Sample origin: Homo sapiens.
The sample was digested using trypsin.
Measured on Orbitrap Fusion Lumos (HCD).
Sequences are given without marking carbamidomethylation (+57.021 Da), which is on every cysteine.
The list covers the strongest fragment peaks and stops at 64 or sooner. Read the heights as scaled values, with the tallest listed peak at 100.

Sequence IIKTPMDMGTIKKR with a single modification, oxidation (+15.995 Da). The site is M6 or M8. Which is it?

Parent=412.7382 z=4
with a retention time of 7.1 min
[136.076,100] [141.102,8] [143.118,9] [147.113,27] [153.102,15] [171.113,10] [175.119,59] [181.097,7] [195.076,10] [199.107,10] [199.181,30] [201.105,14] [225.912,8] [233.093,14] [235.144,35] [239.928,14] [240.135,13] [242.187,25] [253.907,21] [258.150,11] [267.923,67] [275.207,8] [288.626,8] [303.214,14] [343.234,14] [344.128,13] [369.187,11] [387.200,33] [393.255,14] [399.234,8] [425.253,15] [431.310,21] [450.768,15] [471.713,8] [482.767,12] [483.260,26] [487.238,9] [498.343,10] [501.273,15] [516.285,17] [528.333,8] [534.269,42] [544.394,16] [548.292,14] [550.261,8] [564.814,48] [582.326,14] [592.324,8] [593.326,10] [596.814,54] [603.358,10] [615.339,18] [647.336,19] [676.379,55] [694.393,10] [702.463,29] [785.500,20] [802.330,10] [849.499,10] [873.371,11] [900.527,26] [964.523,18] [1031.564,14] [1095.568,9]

Ion(s) y7++ at 425.253, y8++ at 482.767 and y8 at 964.523: match for M8, no match for M6. The site is M8, that is, IIKTPMDM[+15.9949]GTIKKR.

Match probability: 99%
Explained peaks:
m/z 175.119: y1
m/z 303.214: y2
m/z 431.310: y3
m/z 544.394: y4
m/z 702.463: y6
m/z 849.499: y7
m/z 425.253: y7++
m/z 964.523: y8
m/z 482.767: y8++
m/z 1095.568: y9
m/z 548.292: y9++
m/z 596.814: y10++
m/z 647.336: y11++
m/z 785.500: y7-CH4SO
m/z 393.255: y7-CH4SO++
m/z 900.527: y8-CH4SO
m/z 450.768: y8-CH4SO++
m/z 1031.564: y9-CH4SO
m/z 516.285: y9-CH4SO++
m/z 564.814: y10-CH4SO++
m/z 615.339: y11-CH4SO++
m/z 199.181: a2
m/z 343.234: int(IKT)
m/z 344.128: int(PMD)